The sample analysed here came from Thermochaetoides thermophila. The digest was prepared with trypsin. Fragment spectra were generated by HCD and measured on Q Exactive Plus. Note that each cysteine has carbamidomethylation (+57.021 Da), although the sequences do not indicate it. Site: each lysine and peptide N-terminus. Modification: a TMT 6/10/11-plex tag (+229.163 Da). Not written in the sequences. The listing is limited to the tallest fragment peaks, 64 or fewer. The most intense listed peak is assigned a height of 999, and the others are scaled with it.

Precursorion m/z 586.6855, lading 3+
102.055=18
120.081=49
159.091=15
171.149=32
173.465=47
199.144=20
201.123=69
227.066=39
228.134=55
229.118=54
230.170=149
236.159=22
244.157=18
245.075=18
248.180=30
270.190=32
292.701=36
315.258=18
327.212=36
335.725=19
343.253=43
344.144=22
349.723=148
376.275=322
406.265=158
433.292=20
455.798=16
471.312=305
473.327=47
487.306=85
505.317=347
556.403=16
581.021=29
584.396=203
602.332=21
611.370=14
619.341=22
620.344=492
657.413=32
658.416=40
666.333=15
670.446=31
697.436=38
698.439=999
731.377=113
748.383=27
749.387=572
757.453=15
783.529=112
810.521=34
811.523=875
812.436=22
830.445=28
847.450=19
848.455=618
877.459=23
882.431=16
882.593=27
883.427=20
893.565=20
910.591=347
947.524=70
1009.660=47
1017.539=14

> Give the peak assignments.
376.275 y_1, 505.317 y_2, 620.344 y_3, 749.387 y_4, 848.455 y_5, 947.524 y_6, 343.253 b_1, 471.312 b_2, 584.396 b_3, 698.439 b_4, 811.523 b_5, 910.591 b_6, 1009.660 b_7, 487.306 y_2-H2O, 244.157 y_2-H2O++, 602.332 y_3-H2O, 731.377 y_4-H2O, 830.445 y_5-H2O, 893.565 b_6-NH3, 315.258 a_1, 556.403 a_3, 670.446 a_4, 783.529 a_5, 882.593 a_6, 171.149 internal VV-CO, 199.144 internal VV, 201.123 internal VE-CO, 227.066 internal ED-H2O, 228.134 internal IN, 229.118 internal VE, 245.075 internal ED, 344.144 internal VED, 102.055 E immonium, 230.170 tag ion

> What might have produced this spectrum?
  LQINLVVEDEK, probability 0.99

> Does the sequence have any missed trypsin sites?
None present.

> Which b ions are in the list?
b1, b2, b3, b4, b5, b6 and b7.

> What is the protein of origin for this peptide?
Elongation factor 1-beta (CTHT_0047780, G0SAU1, Chaetomium thermophilum), residues 188 to 198.